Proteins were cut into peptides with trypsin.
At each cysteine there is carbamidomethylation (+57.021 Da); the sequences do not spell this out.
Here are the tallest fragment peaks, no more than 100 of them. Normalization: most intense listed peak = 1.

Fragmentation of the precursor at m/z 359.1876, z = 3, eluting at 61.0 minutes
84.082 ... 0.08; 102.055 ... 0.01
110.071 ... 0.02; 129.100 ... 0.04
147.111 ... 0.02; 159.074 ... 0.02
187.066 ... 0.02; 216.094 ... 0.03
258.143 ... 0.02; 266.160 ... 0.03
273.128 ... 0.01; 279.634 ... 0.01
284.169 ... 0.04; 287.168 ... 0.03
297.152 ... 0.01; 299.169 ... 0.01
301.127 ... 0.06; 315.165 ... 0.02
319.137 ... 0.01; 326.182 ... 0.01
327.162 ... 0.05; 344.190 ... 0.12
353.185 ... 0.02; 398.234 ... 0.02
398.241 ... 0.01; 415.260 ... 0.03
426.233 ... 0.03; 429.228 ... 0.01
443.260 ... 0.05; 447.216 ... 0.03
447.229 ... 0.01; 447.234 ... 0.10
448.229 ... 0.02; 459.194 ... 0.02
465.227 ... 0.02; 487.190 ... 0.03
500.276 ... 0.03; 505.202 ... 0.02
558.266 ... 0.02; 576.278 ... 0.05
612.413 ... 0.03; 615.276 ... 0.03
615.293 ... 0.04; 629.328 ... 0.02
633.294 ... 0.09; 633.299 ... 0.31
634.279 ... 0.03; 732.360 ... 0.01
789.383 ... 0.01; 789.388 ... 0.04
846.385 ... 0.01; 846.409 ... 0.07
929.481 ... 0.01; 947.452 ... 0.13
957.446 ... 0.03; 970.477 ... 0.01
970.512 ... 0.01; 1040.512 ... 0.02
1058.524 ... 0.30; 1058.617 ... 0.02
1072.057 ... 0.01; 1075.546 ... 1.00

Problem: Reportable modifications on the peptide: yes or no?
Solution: No, there is none to report.

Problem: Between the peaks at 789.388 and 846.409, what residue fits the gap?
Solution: The peaks are 57.021 apart, matching glycine (G) with residue mass 57.021.

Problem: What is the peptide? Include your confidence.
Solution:
- KTGGVGEYHK	0.99

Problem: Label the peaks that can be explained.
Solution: prec (1075.546); y5 (633.299); y9 (947.452); b4 (344.190); y3 (447.234); imm. K-17 (84.082); y8 (846.409); y4 (576.278); b4-17 (327.162); b5 (443.260); y1-18 (129.100); y2 (284.169); y7 (789.388); y5-18 (615.293); int(GEYH) (487.190); b6 (500.276); b3 (287.168); y2-18 (266.160); b5-17 (426.233); imm. H (110.071); y4-18 (558.266); b7^2+ (315.165); prec-18^3+ (353.185); b9^2+ (465.227); b7 (629.328); y1 (147.111); imm. E (102.055); b4-18 (326.182); y4-18^2+ (279.634); y6 (732.360)

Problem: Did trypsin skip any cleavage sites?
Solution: Cleavage was missed after K1, for a total of 1.

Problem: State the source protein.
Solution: Hemolysin (B0X41_04830, A0AB36KBG7, Helicobacter pylori), residues 100 to 109 (other genes whose proteins hold it: 21).

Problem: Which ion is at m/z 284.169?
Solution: You are looking at y2 at m/z 284.169, which corresponds to the last 2 residues (HK), charge 1+.